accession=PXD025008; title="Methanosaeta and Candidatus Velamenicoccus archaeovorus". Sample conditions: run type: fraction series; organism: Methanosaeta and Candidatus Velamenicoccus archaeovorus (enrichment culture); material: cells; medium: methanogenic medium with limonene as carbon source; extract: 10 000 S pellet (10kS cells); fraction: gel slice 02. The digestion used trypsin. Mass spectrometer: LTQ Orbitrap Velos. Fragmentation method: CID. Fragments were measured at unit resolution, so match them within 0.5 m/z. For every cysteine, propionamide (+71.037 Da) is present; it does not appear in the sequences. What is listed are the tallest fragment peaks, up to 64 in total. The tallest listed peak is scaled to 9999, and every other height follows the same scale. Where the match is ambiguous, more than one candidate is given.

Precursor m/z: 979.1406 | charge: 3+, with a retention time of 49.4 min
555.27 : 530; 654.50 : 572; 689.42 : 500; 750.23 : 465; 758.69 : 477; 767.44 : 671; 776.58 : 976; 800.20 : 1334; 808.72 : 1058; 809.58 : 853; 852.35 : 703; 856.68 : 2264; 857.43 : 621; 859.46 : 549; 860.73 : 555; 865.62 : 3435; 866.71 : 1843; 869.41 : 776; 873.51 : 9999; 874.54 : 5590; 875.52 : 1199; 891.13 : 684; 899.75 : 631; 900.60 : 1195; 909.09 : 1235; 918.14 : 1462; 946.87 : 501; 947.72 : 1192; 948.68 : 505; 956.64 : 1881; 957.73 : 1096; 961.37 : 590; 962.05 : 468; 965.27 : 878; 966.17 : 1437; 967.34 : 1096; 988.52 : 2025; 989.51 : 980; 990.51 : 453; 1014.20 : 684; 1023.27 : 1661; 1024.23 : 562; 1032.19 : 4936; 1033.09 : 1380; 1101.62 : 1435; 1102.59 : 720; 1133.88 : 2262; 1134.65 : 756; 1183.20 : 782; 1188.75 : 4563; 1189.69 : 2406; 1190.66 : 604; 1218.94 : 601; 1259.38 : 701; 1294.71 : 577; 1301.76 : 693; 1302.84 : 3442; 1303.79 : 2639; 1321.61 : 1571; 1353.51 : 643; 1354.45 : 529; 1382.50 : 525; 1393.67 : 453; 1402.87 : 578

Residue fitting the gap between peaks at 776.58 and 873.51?
The difference is 96.93, which corresponds to proline (P), residue mass 97.05.

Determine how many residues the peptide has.
28 residues in total.

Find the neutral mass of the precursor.
Evaluating 3 × (m/z − 1.00728) gives 2934.400 Da.

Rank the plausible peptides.
TETPAAVSYHM(ox)NNTTISLDPSSSIAGVR
Conf.: high, 99%

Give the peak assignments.
873.51 y9, 1032.19 b19²⁺, 1188.75 y12, 1302.84 y25²⁺, 865.62 b16-H2O²⁺, 1189.69 y12 isotope, 1133.88 y21²⁺, 988.52 y10, 1023.27 b19-H2O²⁺, 918.14 b17²⁺, 1101.62 y11, 909.09 b17-H2O²⁺, 989.51 y10 isotope, 776.58 y8, 1183.20 y22²⁺, 1102.59 y11 isotope, 1301.76 y13, 767.44 b14²⁺, 1402.87 y14, 689.42 y7

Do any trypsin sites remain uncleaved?
Missed sites: 0.

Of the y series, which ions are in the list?
y7, y8, y9, y10, y11, y12, y13, y14, y21, y22 and y25.

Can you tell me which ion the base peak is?
That peak, m/z 873.51, is y9: the last 9 residues (PSSSIAGVR), charge 1+.